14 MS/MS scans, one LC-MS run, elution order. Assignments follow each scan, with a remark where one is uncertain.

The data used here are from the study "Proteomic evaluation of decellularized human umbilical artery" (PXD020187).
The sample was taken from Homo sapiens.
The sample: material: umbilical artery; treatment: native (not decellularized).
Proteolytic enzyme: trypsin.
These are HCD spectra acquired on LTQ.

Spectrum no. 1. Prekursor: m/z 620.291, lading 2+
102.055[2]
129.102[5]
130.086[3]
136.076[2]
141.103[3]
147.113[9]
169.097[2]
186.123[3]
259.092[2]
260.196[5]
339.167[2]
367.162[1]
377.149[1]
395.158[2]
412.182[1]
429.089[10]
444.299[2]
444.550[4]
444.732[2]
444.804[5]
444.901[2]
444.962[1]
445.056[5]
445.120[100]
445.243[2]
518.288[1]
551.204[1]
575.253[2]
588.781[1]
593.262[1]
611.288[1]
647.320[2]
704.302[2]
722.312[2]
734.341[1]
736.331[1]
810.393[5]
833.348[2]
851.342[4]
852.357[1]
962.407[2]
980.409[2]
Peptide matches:
1. [Carbamidomethyl]-EDKYEEEIK (uncertain)
2. EDK[Carbamidomethyl]YEEEIK (outside chance)
Fragment matches under the best match: 102.055 imm(E) | 129.102 y1-H2O | 130.086 y1-NH3 | 136.076 imm(Y) | 147.113 y1 | 260.196 y2 | 412.182 b3-H2O | 518.288 y4 | 575.253 b4-H2O | 593.262 b4 | 611.288 precursor-H2O++ | 647.320 y5 | 704.302 b5-H2O | 722.312 b5 | 810.393 y6 | 833.348 b6-H2O | 851.342 b6

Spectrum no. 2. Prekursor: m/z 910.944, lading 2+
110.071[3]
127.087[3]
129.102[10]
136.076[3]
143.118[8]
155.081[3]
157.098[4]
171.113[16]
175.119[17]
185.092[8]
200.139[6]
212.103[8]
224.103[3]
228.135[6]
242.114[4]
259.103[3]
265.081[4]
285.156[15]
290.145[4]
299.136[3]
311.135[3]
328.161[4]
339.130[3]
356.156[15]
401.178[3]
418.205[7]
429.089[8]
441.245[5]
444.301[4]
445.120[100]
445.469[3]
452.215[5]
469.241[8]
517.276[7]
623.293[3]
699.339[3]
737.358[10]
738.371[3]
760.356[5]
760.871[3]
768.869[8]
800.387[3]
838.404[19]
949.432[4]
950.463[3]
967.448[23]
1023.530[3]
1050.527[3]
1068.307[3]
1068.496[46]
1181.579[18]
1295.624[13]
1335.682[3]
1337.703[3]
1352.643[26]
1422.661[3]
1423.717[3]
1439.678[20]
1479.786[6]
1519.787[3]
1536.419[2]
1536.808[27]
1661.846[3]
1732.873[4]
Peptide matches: no peptide assigned

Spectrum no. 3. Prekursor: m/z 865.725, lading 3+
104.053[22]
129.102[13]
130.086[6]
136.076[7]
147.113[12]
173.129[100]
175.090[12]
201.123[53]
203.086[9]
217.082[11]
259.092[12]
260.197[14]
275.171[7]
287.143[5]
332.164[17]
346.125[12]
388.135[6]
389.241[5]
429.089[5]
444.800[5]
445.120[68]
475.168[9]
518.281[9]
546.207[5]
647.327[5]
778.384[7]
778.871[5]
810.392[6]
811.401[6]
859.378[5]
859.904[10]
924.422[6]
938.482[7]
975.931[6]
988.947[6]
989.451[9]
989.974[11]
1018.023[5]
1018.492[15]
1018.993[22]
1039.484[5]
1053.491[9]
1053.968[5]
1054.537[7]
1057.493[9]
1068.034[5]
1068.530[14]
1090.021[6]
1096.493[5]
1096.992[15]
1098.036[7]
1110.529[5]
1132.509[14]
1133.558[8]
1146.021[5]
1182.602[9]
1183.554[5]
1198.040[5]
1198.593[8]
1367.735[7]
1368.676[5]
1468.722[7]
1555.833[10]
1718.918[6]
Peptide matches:
1. SLMASEEEYSTKED[Carbamidomethyl]KYEEEIK (outside chance)
2. SLMASEEEYSTK[Carbamidomethyl]EDKYEEEIK (outside chance)
3. SLMASEEEYSTKEDK[Carbamidomethyl]YEEEIK (outside chance)
Fragment matches under the best match: 104.053 imm(M) | 129.102 y1-H2O | 130.086 y1-NH3 | 136.076 imm(Y) | 147.113 y1 | 173.129 a2 | 175.090 int MA-CO | 201.123 b2 | 203.086 int MA | 217.082 int SE | 259.092 int EE | 260.197 y2 | 332.164 b3 | 346.125 int SEE | 388.135 int EEE | 389.241 y3 | 475.168 int SEEE | 518.281 y4 | 647.327 y5 | 778.384 y12++ | 810.392 y6 | 811.401 y6 M+1 | 859.904 y13++ | 924.422 y14++ | 938.482 y7 | 988.947 y15++ | 989.451 y15++ M+1 | 1053.491 y16++ | 1096.992 y17++ | 1110.529 y8 | 1132.509 y18++ | 1198.040 y19++ | 1468.722 y11

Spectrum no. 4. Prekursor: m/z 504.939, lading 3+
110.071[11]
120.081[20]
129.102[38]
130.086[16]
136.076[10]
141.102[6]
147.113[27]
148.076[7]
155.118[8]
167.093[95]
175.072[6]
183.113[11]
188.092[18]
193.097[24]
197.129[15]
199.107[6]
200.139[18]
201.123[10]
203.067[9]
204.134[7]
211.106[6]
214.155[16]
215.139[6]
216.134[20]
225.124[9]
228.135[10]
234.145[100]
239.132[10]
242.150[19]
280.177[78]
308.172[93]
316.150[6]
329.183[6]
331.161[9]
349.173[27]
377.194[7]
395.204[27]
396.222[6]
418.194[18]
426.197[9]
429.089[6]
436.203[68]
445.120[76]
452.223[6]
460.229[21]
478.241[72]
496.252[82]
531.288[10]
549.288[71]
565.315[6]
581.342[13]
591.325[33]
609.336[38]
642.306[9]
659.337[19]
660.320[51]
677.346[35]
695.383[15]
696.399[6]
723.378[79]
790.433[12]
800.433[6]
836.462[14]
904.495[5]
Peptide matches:
1. [Carbamidomethyl]-HISTLNIQLSDSK (uncertain)
2. H[Carbamidomethyl]ISTLNIQLSDSK (outside chance)
Fragment matches under the best match: 110.071 imm(H) | 129.102 y1-H2O | 130.086 y1-NH3 | 147.113 y1 | 167.093 a1 | 175.072 int SD-CO | 183.113 int IS-H2O | 197.129 int TL-H2O | 200.139 int LN-CO | 201.123 int IS | 203.067 int SD | 214.155 int IQ-CO | 215.139 int TL | 216.134 y2-H2O | 228.135 int LN | 234.145 y2 | 242.150 int IQ | 280.177 a2 | 308.172 b2 | 316.150 int LSD | 329.183 int TLN | 331.161 y3-H2O | 349.173 y3 | 377.194 b3-H2O | 395.204 b3 | 418.194 y4-H2O | 436.203 y4 | 478.241 b4-H2O | 496.252 b4 | 549.288 y5 | 581.342 a5 | 591.325 b5-H2O | 609.336 b5 | 659.337 y6-H2O | 660.320 y6-NH3 | 677.346 y6 | 695.383 a6 | 723.378 b6 | 790.433 y7 | 836.462 b7

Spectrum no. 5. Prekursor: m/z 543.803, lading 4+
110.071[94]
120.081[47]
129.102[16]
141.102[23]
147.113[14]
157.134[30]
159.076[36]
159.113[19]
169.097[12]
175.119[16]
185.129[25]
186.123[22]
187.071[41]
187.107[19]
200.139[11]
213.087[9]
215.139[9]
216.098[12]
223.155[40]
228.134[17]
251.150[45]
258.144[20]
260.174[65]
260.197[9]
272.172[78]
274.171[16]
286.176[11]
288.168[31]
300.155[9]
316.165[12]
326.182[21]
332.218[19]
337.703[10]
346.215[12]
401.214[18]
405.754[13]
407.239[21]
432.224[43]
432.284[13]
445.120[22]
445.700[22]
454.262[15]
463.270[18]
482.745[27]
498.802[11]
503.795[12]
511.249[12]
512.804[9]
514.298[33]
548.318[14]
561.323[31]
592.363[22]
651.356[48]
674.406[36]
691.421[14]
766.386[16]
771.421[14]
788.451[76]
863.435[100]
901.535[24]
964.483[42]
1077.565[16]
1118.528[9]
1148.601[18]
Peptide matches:
1. HLGVK[Carbamidomethyl]VFSVAITPDHLEPR (favoured)
Fragment matches: 110.071 imm(H) | 120.081 imm(F) | 157.134 int AI-CO | 159.113 int SV-CO | 169.097 int SV-H2O | 175.119 y1 | 185.129 int AI | 187.107 int SV | 213.087 int PD | 215.139 int IT | 223.155 a2 | 251.150 b2 | 258.144 int SVA | 272.172 y2 | 286.176 int AIT | 288.168 b5-NH3++ | 326.182 y5++ | 337.703 b6-NH3++ | 346.215 b6++ | 401.214 y3 | 407.239 b4 | 432.224 y7++ | 454.262 b8-H2O++ | 463.270 b8++ | 482.745 y8++ | 503.795 b9-H2O++ | 512.804 b9++ | 514.298 y4 | 548.318 b10++ | 651.356 y5 | 691.421 b6 | 766.386 y6 | 863.435 y7 | 964.483 y8 | 1077.565 y9 | 1148.601 y10

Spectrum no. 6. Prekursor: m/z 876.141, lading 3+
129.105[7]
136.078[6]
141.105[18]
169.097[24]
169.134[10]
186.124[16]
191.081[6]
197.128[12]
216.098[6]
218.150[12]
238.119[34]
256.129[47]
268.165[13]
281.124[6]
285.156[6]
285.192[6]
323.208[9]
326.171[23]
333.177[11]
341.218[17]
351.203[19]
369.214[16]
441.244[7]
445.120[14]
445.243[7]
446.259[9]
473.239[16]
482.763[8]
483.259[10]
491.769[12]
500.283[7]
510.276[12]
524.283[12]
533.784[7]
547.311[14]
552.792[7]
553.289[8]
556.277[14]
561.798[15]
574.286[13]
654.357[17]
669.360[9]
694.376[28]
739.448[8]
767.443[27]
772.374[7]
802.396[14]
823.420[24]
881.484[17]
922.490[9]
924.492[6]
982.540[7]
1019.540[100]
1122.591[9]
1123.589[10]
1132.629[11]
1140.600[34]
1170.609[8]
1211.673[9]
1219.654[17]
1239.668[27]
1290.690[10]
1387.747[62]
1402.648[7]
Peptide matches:
1. [Carbamidomethyl]-VKASGPGLNTTGVPASLPVEFTIDAK (uncertain)
2. VK[Carbamidomethyl]ASGPGLNTTGVPASLPVEFTIDAK (outside chance)
Fragment matches under the best match: 169.097 int PA | 169.134 int VP-CO | 197.128 int VP | 216.098 int NT | 218.150 y2 | 238.119 int PAS-H2O | 256.129 int PAS | 268.165 b2-NH3 | 285.156 int GLN | 285.192 b2 | 326.171 int PVE | 333.177 y3 | 369.214 int PASL | 441.244 b9++ | 446.259 y4 | 473.239 int PVEF | 482.763 b10-H2O++ | 483.259 b5-NH3 | 491.769 b10++ | 500.283 b5 | 510.276 y9++ | 533.784 b11-NH3++ | 547.311 y5 | 561.798 b12-H2O++ | 574.286 int PVEFT | 654.357 b7 | 694.376 y6 | 739.448 a8 | 767.443 b8 | 823.420 y7 | 881.484 b9 | 922.490 y8 | 982.540 b10 | 1019.540 y9 | 1122.591 b12-H2O | 1123.589 b12-H2O M+1 | 1132.629 y10 | 1140.600 b12 | 1211.673 a13 | 1219.654 y11 | 1239.668 b13 | 1290.690 y12 | 1387.747 y13

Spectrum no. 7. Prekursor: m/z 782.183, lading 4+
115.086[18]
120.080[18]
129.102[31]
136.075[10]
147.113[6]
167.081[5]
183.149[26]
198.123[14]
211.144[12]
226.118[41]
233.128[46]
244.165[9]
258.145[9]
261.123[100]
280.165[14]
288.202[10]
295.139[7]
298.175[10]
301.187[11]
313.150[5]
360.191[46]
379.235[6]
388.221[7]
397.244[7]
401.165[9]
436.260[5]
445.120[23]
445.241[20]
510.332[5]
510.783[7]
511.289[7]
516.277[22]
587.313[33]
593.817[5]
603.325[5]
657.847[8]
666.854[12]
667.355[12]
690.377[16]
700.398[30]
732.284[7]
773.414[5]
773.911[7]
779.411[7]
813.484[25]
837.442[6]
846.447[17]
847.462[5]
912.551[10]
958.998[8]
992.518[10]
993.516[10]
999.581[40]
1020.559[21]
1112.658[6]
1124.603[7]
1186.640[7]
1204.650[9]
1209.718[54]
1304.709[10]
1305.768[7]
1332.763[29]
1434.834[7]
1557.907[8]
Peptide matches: unknown

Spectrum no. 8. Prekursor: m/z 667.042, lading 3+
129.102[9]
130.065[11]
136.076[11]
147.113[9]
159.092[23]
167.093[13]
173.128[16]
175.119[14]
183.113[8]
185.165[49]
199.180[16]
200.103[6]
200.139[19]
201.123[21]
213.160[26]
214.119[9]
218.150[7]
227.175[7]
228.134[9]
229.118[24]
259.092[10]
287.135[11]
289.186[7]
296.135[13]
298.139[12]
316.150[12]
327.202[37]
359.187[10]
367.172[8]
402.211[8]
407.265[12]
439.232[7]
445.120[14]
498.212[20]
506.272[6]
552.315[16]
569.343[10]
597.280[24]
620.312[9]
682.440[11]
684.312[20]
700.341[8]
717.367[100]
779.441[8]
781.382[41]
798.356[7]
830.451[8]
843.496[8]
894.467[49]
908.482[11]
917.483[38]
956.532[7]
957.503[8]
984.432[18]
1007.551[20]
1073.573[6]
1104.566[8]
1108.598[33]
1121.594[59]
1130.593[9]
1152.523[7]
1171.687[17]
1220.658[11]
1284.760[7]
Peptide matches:
1. IDSLSAQLSQLQK[Carbamidomethyl]QLAAK (outside chance)
Fragment matches: 129.102 y1-H2O | 147.113 y1 | 200.139 y2-H2O | 201.123 a2 | 218.150 y2 | 229.118 b2 | 289.186 y3 | 298.139 b3-H2O | 316.150 b3 | 843.496 y7 | 1171.687 y10 | 1284.760 y11

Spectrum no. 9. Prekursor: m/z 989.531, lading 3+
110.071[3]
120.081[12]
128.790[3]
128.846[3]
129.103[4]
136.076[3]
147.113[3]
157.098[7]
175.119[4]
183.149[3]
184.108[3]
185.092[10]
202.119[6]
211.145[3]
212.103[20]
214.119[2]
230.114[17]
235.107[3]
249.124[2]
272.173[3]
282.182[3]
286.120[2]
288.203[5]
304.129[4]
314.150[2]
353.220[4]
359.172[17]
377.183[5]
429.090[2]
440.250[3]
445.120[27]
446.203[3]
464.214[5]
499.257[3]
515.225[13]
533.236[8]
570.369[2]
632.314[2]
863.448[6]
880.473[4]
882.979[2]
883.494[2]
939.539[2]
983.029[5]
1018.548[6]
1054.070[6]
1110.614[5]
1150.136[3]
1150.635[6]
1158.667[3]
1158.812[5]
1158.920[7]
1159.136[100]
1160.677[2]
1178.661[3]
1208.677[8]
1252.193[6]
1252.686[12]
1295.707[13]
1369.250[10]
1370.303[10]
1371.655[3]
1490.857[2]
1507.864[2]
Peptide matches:
1. [Carbamidomethyl]-ATFSSVPLAASISAVSLEVAQPGPSNRPR (favoured)
Fragment matches: 120.081 imm(F) | 157.098 int PS-CO | 175.119 y1 | 183.149 int PL-CO | 185.092 int PS | 202.119 a2 | 211.145 int PL | 212.103 b2-H2O | 230.114 b2 | 235.107 int FS | 249.124 int TF | 272.173 y2 | 282.182 int PLA | 353.220 int PLAA | 359.172 b3-H2O | 377.183 b3 | 440.250 int PLAAS | 446.203 b4-H2O | 464.214 b4 | 533.236 b5-H2O | 632.314 b6-H2O | 863.448 y8-NH3 | 880.473 y8 | 882.979 y17++ | 983.029 y19++ | 1018.548 y20++ | 1054.070 y21++ | 1110.614 y22++ | 1150.136 y23-H2O++ | 1150.635 y23-NH3++ | 1159.136 y23++ | 1178.661 y11 | 1208.677 y24++ | 1252.193 y25++ | 1252.686 y25++ M+1 | 1295.707 y26++ | 1369.250 y27++

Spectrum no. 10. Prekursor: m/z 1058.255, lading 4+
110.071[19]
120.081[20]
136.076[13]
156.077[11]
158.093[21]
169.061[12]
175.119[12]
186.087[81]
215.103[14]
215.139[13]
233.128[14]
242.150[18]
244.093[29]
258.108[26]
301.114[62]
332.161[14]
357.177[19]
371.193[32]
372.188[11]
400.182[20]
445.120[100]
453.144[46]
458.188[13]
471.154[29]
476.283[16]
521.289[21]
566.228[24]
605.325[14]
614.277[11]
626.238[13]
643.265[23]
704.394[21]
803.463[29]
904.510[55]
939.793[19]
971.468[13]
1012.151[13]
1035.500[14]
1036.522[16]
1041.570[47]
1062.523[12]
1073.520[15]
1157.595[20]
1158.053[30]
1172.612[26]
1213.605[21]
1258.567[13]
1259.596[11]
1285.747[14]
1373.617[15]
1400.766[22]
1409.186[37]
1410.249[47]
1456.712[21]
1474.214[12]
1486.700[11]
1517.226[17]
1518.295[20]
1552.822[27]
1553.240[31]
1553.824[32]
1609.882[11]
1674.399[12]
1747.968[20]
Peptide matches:
1. NADVNELQEIASEPDSTH[Carbamidomethyl]VYNVAEFDLMHTVVESLTR (outside chance)
Fragment matches: 110.071 imm(H) | 120.081 imm(F) | 136.076 imm(Y) | 158.093 a2 | 169.061 b2-NH3 | 175.119 y1 | 186.087 b2 | 215.103 int DV | 215.139 int LT | 242.150 int LQ | 244.093 int NE | 258.108 int QE | 301.114 b3 | 357.177 int NEL | 371.193 int ELQ | 372.188 a4 | 400.182 b4 | 458.188 int DVNE | 476.283 y4 | 521.289 y9++ | 605.325 y5 | 626.238 b6-NH3 | 643.265 b6 | 704.394 y6 | 803.463 y7 | 904.510 y8 | 939.793 y24+++ | 1035.500 y27+++ | 1041.570 y9 | 1062.523 y18++ | 1172.612 y10 | 1409.186 y24++ | 1517.226 y26++

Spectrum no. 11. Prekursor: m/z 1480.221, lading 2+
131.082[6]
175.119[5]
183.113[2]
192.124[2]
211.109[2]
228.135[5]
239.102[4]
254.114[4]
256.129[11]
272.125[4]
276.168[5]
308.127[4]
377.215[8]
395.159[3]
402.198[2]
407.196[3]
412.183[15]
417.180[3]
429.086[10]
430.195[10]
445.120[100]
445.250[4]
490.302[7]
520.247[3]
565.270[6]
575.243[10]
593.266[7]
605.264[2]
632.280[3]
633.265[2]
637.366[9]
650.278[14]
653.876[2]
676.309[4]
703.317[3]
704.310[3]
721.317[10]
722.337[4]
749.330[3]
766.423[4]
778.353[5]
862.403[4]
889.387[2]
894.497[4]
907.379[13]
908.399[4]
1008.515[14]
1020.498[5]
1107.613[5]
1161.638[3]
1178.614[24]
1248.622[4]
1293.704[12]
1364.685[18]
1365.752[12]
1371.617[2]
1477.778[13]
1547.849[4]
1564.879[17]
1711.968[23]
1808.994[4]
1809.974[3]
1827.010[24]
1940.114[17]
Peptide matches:
1. [Carbamidomethyl]-TPSSYGAGELLDFSLADAVNQEFLTTR (favoured)
Fragment matches: 131.082 a1 | 175.119 y1 | 228.135 a2 | 254.114 int PSS-H2O | 256.129 b2 | 272.125 int PSS | 276.168 y2 | 308.127 int SYG | 377.215 y3 | 395.159 int SSYG | 402.198 a4 | 412.183 b4-H2O | 430.195 b4 | 490.302 y4 | 575.243 b5-H2O | 593.266 b5 | 632.280 b6-H2O | 637.366 y5 | 650.278 b6 | 703.317 b7-H2O | 721.317 b7 | 766.423 y6 | 907.379 b9 | 1008.515 y8 | 1178.614 y10 | 1364.685 y12 | 1477.778 y13

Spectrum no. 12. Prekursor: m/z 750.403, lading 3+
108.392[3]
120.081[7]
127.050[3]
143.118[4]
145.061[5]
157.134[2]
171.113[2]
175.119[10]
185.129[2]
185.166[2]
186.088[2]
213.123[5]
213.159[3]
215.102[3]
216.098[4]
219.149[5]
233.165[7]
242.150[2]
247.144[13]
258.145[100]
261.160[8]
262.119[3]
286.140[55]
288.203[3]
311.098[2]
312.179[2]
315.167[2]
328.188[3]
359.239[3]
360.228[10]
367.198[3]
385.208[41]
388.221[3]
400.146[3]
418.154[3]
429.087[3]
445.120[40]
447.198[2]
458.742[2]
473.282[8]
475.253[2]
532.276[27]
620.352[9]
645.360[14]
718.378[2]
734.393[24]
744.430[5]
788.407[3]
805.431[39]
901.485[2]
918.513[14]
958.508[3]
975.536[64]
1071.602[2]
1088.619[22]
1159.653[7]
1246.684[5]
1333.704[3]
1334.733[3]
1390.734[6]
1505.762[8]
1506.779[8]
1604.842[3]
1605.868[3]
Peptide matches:
1. [Carbamidomethyl]-DIVFLVDGSSALGLANFNAIR (favoured)
Fragment matches: 120.081 imm(F) | 143.118 int LG-CO | 145.061 a1 | 157.134 int AL-CO | 171.113 int LG | 175.119 y1 | 185.129 int AL | 185.166 int IV-CO | 186.088 int AN | 213.159 int IV | 215.102 int VD | 219.149 int VF-CO | 233.165 int FL-CO | 242.150 int ALG | 247.144 int VF | 258.145 a2 | 261.160 int FL | 262.119 int NF | 286.140 b2 | 288.203 y2 | 328.188 int LVD | 359.239 y3 | 360.228 int IVF | 367.198 b3-H2O | 385.208 b3 | 447.198 int ANFN | 473.282 y4 | 475.253 int FLVD | 532.276 b4 | 620.352 y5 | 645.360 b5 | 734.393 y6 | 744.430 b6 | 788.407 y7-NH3 | 805.431 y7 | 901.485 y8-NH3 | 918.513 y8 | 958.508 y9-NH3 | 975.536 y9 | 1071.602 y10-NH3 | 1088.619 y10 | 1159.653 y11 | 1246.684 y12 | 1390.734 y14 | 1505.762 y15 | 1506.779 y15 M+1 | 1604.842 y16

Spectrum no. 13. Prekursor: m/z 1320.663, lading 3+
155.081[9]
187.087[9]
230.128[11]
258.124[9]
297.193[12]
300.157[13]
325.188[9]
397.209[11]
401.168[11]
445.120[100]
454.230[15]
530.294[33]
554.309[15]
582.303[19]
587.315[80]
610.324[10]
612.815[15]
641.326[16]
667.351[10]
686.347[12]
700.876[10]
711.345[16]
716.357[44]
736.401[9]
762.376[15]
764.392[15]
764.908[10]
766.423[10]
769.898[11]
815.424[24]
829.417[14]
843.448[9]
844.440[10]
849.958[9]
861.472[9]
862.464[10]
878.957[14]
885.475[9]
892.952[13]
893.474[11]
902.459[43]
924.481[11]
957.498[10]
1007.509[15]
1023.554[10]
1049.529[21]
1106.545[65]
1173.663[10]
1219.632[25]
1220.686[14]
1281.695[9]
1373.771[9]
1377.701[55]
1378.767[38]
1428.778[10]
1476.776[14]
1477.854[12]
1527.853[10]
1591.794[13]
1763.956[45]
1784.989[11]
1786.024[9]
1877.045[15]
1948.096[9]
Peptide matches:
1. AWGPGLEGGVVGK[Carbamidomethyl]SADFVVEAIGDDVGTLGFSVEGPSQAK (outside chance)
Fragment matches: 155.081 int GP | 230.128 a2 | 258.124 b2 | 300.157 int GLE | 325.188 int GPGL | 397.209 int PGLE | 401.168 int IGDD | 454.230 int PGLEG | 530.294 y5 | 554.309 a6 | 582.303 b6 | 587.315 y6 | 610.324 y12++ | 711.345 b7 | 716.357 y7 | 815.424 y8 | 892.952 b18++ | 902.459 y9 | 1049.529 y10 | 1106.545 y11 | 1219.632 y12 | 1377.701 y14 | 1476.776 y15 | 1591.794 y16

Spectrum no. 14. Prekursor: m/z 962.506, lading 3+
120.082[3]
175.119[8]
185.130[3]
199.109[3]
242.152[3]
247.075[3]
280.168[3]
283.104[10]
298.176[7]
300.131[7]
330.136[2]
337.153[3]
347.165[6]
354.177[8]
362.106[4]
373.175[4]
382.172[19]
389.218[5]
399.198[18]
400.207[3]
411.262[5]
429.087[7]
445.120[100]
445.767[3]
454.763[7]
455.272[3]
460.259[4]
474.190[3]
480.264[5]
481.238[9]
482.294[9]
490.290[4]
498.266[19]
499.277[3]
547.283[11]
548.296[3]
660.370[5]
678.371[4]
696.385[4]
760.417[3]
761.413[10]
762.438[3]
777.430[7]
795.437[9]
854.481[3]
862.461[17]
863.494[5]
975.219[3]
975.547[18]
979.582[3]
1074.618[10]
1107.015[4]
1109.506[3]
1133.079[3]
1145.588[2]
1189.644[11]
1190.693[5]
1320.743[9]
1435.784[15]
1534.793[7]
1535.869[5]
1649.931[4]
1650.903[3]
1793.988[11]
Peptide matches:
1. [Carbamidomethyl]-QNVVPTVLALGSDVDMDVLTTLSLGDR (favoured)
Fragment matches: 175.119 y1 | 185.130 int LA | 199.109 int PT | 242.152 int ALG | 247.075 int DM | 280.168 int VPT-H2O | 283.104 b2-NH3 | 298.176 int VPT | 300.131 b2 | 347.165 y3 | 373.175 int LGSD | 382.172 b3-NH3 | 399.198 b3 | 411.262 int PTVL | 481.238 b4-NH3 | 482.294 int PTVLA | 498.266 b4 | 547.283 y5 | 660.370 y6 | 761.413 y7 | 777.430 b7-H2O | 795.437 b7 | 862.461 y8 | 975.547 y9 | 1074.618 y10 | 1189.644 y11 | 1534.793 y14